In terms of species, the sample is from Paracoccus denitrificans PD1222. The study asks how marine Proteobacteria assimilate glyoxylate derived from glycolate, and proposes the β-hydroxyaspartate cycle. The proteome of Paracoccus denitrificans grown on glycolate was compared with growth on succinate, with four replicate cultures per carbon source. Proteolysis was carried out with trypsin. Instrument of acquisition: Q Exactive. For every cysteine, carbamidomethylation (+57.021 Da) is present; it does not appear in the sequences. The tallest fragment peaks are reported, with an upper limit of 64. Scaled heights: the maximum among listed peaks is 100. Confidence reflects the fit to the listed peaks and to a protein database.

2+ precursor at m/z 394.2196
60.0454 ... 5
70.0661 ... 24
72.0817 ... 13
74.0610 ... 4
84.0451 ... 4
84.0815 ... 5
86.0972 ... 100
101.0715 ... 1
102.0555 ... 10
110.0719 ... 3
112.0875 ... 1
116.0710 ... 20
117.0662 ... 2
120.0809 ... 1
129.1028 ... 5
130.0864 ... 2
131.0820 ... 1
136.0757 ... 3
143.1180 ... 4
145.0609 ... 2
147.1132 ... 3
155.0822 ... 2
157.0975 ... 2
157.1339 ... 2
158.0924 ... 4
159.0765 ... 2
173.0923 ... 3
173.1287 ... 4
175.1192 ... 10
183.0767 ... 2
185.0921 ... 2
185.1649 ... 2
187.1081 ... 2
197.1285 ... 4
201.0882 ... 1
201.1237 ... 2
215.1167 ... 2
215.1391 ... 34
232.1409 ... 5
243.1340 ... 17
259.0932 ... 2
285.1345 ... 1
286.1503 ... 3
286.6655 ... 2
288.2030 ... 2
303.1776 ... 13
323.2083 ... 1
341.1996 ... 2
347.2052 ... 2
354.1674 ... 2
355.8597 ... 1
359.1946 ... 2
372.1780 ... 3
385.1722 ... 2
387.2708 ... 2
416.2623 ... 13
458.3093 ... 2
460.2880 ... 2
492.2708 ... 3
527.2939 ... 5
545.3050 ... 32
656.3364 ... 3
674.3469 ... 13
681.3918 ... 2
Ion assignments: y1 +R = 175.1192; y2 +G = 232.1409; y3 +A = 303.1776; y4 +I = 416.2623; y5 +E = 545.3050; y6 +E = 674.3469; b2 +LE = 243.1340; b3 +E = 372.1780; y1-NH3 = 158.0924; y2-NH3 = 215.1167; y3-NH3 = 286.1503; y5-H2O = 527.2939; y6-H2O = 656.3364; b3-H2O = 354.1674; a2 = 215.1391; internal EE = 259.0932; immonium E-H2O = 84.0451; immonium L/I = 86.0972; immonium E = 102.0555; immonium R-NH3 = 112.0875
Assignment: LEEIAGR
Certainty: confident, 99%
Modifications: none
Molecular formula: C33H58N10O12
Theoretical neutral mass: 786.4236 Da
Explained intensity: 64%
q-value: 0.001
Protein match: 2-hydroxychromene-2-carboxylate isomerase (Pden_3822, A1B8P4)
Organism: Paracoccus denitrificans